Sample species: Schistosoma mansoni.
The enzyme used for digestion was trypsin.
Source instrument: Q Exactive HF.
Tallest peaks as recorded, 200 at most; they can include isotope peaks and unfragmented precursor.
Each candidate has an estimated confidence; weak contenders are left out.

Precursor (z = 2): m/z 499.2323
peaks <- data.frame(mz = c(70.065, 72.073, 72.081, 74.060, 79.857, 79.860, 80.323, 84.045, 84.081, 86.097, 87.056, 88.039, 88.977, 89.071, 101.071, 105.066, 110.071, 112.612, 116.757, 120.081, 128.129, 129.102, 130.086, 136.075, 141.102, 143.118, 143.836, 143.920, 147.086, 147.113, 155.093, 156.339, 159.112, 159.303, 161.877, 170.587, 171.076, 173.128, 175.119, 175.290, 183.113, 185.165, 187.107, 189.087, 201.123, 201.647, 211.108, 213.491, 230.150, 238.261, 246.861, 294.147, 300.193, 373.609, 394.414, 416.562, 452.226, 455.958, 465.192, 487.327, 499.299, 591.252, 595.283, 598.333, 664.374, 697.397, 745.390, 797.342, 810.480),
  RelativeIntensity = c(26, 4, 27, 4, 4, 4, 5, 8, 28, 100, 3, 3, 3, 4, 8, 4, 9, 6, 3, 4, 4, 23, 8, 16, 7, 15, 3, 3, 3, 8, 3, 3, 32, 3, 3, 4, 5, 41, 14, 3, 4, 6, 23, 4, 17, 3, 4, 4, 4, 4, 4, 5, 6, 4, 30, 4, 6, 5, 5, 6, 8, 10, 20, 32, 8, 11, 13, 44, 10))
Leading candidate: SLSDEQYR - good, 85%
PTMs: none | Molecular formula: C41H64N12O17 | Monoisotopic mass: 996.4512 Da | Mass error: -1.2 ppm | Explained intensity: 36% | Backbone bonds with an ion: 3 of 7 | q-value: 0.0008 | Protein: DNAj-related (A0A3Q0KNX7) | Residues: 428-435 | Organism: Schistosoma mansoni | Residues the ladder does not order: S1-L2, S3-D4, E5-Y7
Peaks accounted for: 84.045 -> imm(E-H2O); 86.097 -> imm(L/I); 88.039 -> imm(D); 101.071 -> imm(Q); 136.075 -> imm(Y); 173.128 -> a2; 175.119 -> y1; 183.113 -> b2-H2O; 201.123 -> b2; 595.283 -> y4; 797.342 -> y6
Probable second peptide in the scan: SVLVSAGHVK/2 at m/z 498.79, with 147.113 -> y1; 187.107 -> b2; 300.193 -> b3; 598.333 -> y6; 697.397 -> y7; 810.480 -> y8